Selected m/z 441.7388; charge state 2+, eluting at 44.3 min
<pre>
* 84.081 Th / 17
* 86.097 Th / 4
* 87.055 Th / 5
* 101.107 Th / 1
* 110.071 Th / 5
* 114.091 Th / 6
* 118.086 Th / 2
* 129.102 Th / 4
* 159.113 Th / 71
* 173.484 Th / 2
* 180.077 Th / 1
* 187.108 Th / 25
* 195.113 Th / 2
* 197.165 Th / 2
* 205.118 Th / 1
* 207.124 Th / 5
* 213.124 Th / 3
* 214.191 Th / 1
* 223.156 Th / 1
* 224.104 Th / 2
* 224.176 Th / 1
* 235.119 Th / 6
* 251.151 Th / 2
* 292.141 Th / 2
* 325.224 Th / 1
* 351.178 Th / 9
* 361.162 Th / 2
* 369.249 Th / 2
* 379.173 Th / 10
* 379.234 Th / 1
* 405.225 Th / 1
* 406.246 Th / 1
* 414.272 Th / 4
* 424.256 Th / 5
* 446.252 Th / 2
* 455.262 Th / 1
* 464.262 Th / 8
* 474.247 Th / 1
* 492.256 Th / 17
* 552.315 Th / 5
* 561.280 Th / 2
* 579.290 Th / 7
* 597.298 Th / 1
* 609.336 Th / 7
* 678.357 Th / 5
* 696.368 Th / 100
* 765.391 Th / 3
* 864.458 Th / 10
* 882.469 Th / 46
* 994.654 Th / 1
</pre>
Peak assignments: {"y1 +V": 118.09, "y2 +S": 205.12, "y4 +HL": 455.26, "y5 +P": 552.32, "y6 +G": 609.34, "y7 +S": 696.37, "b2 +SV": 187.11, "b7": 678.36, "b8 +S": 765.39, "a2": 159.11, "parent": 882.47, "int PH-CO": 207.12, "int HL-CO": 223.16, "int PH": 235.12, "int HL": 251.15, "int GPH": 292.14, "int SGPH": 379.17, "int GPHL": 405.23, "imm L/I": 86.10, "imm H": 110.07}
Assignment: SVSGPHLSV 99%
Mods: none | Chemical formula: C38H63N11O13 | Theoretical neutral mass: 881.4607 Da | Error: +2.7 ppm | Protein match: Membrane protein MLC1 (MLC1, Q15049) | Residues: 222-230 | Protein's organism: Homo sapiens | Order not fixed by the main ion series: S1-V2, H6-L7

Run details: The sample originates from Homo sapiens. Experimental condition: run type: fraction series; strain: SK-N-MC expressing HLA-A*02:01; material: cells; health: Ewing sarcoma; treatment: untreated; extract: HLA class I peptides (bb7.2 immunoprecipitation); fraction: 7. No enzymatic digestion preceded the measurement of these peptides. Mass spectrometer used: Orbitrap Fusion.